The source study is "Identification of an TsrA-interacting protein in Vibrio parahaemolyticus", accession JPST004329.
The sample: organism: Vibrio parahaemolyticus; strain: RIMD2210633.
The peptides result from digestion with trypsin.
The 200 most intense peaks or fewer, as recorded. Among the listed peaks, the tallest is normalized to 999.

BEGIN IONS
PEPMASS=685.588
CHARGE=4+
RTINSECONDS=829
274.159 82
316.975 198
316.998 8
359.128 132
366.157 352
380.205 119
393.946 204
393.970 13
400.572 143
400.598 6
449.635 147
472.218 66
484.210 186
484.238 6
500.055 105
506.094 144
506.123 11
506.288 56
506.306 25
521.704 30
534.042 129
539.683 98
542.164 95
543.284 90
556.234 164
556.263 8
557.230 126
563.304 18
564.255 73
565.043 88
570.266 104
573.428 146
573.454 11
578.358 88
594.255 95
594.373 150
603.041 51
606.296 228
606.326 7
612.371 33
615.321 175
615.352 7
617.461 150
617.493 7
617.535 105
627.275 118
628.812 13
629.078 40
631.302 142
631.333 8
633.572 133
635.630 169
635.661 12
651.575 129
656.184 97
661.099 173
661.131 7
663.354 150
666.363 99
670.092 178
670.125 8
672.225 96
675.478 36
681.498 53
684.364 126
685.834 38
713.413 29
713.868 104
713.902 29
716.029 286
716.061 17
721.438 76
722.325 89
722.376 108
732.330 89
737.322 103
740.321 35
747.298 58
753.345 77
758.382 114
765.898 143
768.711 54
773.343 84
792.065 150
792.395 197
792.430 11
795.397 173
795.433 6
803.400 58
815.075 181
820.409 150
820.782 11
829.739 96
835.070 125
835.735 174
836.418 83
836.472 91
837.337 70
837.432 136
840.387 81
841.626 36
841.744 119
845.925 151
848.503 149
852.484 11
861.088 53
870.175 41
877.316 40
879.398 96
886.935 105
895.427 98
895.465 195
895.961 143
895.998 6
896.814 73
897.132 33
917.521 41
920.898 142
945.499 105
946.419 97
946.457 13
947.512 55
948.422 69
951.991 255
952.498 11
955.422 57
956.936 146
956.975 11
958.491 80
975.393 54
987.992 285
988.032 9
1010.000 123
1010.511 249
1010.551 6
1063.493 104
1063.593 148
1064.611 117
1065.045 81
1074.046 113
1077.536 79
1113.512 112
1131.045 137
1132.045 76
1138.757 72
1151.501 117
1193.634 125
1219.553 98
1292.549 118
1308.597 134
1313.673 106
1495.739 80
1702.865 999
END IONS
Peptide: FAM(+15.99)LDQDLSATSNHEQSHVQPLRV
Assignment confidence: 0.90
PTMs: oxidation on M3
Matched intensity: 24%
Backbone bonds with an ion: 12 of 23
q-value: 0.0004
Peak annotations: 612.371 is y(5), 848.503 is y(7), 1063.593 is y(9), 722.376 is y(12)²⁺, 765.898 is y(13)²⁺, 1702.865 is y(15), 895.465 is y(16)²⁺, 951.991 is y(17)²⁺, 716.029 is y(19)³⁺, 1131.045 is y(20)²⁺, 792.065 is y(21)³⁺, 594.255 is b(5), 722.325 is b(6), 837.337 is b(7), 946.419 is b(17)²⁺, 917.521 is y(8)-H2O, 713.868 is y(12)-NH3²⁺, 886.935 is y(16)-NH3²⁺, 773.343 is b(7)-CH4SO, 792.395 is y(21)³⁺ 13C, 895.961 is y(16)²⁺ 13C, 952.498 is y(17)²⁺ 13C